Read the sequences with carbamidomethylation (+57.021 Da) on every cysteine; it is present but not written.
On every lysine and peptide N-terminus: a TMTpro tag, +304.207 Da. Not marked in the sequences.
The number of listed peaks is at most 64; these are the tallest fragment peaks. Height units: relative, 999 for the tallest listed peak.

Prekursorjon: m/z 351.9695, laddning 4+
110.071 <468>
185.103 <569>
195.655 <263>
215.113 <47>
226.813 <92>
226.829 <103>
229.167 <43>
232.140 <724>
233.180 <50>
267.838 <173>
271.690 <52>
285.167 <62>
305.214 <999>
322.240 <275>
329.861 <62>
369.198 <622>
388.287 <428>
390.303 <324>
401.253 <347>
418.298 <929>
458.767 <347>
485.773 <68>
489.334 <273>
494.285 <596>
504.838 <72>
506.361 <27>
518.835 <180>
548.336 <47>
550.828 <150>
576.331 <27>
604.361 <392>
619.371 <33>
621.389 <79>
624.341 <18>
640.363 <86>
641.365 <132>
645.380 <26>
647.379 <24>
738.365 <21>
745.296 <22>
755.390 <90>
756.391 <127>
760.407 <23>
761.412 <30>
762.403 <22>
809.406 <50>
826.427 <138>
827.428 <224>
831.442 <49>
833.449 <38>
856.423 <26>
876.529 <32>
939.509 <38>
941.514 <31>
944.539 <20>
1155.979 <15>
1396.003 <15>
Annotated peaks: y2 +GR at 232.140, y3 +H at 369.198, y3++ at 185.103, y4++ +K at 401.253, y4+++ at 267.838, y5++ +D at 458.767, y6++ +A at 494.285, y6+++ at 329.861, b1 +I at 418.298, b2 +A at 489.334, b3 +D at 604.361, b4++ +K at 518.835, y2-NH3 at 215.113, y6-NH3++ at 485.773, a1 at 390.303, int(DK) at 548.336, int(ADK) at 619.371, imm H at 110.071, tag ion at 305.214
What it could be:
- IADKHGR: very high
Monoisotopic mass: 1403.8494 Da
Error: -0.4 ppm
Matched intensity: 70%
Backbone bonds with an ion: 5 of 6
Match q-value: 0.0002
Stretches of unproven order: G6-R7

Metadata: The sample was digested using trypsin. The spectra were recorded on Orbitrap Fusion Lumos.